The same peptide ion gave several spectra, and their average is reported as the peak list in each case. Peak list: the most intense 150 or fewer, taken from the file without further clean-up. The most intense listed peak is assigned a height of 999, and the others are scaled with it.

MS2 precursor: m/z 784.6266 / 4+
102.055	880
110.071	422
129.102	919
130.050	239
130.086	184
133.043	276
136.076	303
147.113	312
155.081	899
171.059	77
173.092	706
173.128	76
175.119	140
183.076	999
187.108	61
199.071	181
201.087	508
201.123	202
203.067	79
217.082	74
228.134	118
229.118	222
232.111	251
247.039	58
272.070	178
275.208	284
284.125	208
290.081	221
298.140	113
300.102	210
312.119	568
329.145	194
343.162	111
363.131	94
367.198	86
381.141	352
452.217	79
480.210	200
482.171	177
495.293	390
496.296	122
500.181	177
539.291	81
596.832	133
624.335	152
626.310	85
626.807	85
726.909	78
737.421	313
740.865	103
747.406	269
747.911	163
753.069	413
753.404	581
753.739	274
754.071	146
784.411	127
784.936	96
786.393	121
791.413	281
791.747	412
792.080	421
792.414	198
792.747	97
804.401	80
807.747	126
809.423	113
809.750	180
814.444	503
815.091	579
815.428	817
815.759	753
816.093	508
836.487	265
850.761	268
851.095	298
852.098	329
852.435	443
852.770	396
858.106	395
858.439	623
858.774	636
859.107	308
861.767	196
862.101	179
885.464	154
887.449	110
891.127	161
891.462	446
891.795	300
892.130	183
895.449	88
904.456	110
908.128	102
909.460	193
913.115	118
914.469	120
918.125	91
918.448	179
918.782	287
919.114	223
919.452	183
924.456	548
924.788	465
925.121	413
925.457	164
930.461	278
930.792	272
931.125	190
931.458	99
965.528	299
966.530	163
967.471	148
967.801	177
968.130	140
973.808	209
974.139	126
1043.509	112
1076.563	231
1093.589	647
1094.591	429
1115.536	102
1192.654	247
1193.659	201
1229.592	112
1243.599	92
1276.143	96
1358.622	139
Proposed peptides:
1. C[Carbamidomethyl]GEC[Carbamidomethyl]GKAFNQSSALNTHKIIHTGENPHK: 0.60
2. SIVYGVKQKDGQELSNDLDAQDPPEDM[Oxidation]K: 0.05
3. another sequence or form: 0.35
Different peptides fit this precursor.
Fragment matches, taking the likeliest candidate:
  147.113 y1 +K
  858.106 y23+++
  930.461 y25+++ +C[Carbamidomethyl]G
  129.102 y1-H2O
  130.086 y1-NH3
  747.406 y13-H2O++
  804.401 y14-H2O++
  1043.509 b19-H2O++
  133.043 a1
  102.055 E immonium
  110.071 H immonium
  747.911 y13-H2O++ isotope
  858.439 y23+++ isotope
  858.774 y23+++ 2nd isotope
  859.107 y23+++ 3rd isotope
  930.792 y25+++ isotope
  931.125 y25+++ 2nd isotope
  931.458 y25+++ 3rd isotope

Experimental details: organism=Homo sapiens. Spectra were acquired by HCD fragmentation.